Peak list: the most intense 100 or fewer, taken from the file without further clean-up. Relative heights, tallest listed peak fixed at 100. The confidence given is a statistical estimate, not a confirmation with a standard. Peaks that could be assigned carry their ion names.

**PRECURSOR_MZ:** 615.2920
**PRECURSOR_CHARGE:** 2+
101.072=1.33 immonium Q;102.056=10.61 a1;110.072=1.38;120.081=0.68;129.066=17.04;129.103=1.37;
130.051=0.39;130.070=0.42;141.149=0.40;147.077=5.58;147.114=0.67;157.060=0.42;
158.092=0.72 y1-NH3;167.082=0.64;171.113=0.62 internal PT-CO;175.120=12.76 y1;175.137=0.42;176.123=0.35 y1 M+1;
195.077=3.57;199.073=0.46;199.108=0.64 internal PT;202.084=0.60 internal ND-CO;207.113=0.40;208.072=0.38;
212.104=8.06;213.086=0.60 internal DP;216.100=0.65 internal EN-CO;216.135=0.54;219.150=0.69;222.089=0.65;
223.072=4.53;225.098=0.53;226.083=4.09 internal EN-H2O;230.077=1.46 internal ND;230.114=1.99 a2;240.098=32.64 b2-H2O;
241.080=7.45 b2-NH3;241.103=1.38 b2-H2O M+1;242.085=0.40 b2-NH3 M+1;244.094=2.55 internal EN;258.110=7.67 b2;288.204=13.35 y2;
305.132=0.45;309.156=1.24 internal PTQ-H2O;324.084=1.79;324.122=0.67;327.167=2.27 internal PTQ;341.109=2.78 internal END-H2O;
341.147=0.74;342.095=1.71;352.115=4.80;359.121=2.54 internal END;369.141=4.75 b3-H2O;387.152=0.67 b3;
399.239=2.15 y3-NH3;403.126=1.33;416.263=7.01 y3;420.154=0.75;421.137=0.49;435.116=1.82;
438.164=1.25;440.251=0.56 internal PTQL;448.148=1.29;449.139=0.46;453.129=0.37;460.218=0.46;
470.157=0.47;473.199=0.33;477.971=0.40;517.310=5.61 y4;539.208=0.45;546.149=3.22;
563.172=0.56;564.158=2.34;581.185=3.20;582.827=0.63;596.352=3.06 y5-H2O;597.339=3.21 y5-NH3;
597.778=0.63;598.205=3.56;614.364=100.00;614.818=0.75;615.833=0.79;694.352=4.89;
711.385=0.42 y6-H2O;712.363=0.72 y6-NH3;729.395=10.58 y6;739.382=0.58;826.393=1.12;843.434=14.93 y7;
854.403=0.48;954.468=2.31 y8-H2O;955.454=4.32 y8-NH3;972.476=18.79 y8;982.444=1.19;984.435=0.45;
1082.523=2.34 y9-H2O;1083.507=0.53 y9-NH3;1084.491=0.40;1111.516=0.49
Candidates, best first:
1) EQENDPTQLR	99%
PTMs: none
Molecular formula: C49H80N16O21
Mass error: +0.9 ppm
Intensity explained: 50%
Backbone bonds with an ion: 7 of 9
Organism: Sordaria macrospora
Measured neutral mass: 1228.569 Da
Cleavage: one end was not made by the enzyme
Residues the ladder does not order: E1-Q2, D5-P6

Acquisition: The sample under study is from Sordaria macrospora. Conditions of this sample: material: mycelium; medium: Sordaria Westergaard's medium with 50 nM biotin and 40 mg/L arginine; time: 4 days growth; treatment: biotin boost 10 µM, 30 min; extract: biotin affinity purification (Strep-Tactin). The peptides come from proteins digested with trypsin. The instrument used was Q Exactive HF. Peaks come from MaxQuant's processed lists, in which most multiply charged fragments are given as 1+.